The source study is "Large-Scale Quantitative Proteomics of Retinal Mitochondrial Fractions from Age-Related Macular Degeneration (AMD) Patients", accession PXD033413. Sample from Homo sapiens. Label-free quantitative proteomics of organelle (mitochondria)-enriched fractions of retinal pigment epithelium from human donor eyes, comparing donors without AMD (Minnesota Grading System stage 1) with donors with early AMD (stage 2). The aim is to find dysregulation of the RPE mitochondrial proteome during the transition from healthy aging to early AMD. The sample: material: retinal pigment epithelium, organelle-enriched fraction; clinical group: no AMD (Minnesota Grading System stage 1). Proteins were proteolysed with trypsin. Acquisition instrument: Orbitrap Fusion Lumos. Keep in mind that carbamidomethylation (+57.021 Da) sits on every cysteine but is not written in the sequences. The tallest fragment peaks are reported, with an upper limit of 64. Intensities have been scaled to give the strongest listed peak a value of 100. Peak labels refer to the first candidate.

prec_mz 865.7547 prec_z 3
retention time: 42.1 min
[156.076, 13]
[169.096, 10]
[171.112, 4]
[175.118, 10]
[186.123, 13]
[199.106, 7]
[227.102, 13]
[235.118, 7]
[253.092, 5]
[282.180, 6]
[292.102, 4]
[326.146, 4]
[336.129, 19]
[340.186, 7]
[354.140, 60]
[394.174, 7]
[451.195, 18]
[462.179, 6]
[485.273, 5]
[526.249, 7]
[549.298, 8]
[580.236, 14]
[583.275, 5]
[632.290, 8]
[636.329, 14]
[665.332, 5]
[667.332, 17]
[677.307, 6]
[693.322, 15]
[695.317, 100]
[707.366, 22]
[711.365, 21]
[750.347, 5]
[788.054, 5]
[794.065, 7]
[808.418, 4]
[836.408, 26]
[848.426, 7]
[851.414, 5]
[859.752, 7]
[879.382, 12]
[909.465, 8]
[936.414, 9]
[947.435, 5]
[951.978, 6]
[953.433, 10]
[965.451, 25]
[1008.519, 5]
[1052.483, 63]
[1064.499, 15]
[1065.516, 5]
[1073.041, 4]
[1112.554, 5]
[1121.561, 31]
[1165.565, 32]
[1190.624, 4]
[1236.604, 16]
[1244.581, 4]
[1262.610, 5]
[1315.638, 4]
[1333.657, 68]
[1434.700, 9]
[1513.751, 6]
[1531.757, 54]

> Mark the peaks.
{"1333.657": "y13", "1052.483": "y10", "354.140": "b3", "1531.757": "y15", "1165.565": "y11", "1121.561": "y22++", "836.408": "y8", "965.451": "y9", "707.366": "y7", "336.129": "b3-H2O", "451.195": "b4", "667.332": "y13++", "1236.604": "y12", "693.322": "b6", "1064.499": "b10", "636.329": "y6", "580.236": "b5", "186.123": "internal GK", "227.102": "internal PE", "879.382": "b8", "175.118": "y1", "169.096": "internal PA", "1434.700": "y14", "936.414": "b9", "549.298": "y5", "526.249": "internal PEIGE", "235.118": "internal HP", "859.752": "p-H2O+++", "199.106": "internal PT", "340.186": "internal PEI", "951.978": "y19++", "282.180": "internal PAL", "1513.751": "y15-H2O", "1112.554": "y22-H2O++", "583.275": "internal PEIGEG", "253.092": "internal DH", "1008.519": "y20++", "750.347": "b7", "1262.610": "b12", "947.435": "y9-H2O", "1073.041": "y21++", "1244.581": "b12-H2O", "1315.638": "y13-H2O", "171.112": "internal IG", "326.146": "a3"}

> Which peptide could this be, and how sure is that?
TDHPEIGEGKPTPALSEEASSSSIR
Conf.: confident, 99%

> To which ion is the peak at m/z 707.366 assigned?
The ion at m/z 707.366 is y7, corresponding to the last 7 residues (ASSSSIR), charge 1+.

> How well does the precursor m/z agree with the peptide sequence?
We calculate m/z 865.7559, so the error is -1.4 ppm.

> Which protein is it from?
MICOS complex subunit MIC60 (IMMT, Q16891), residues 171 to 195.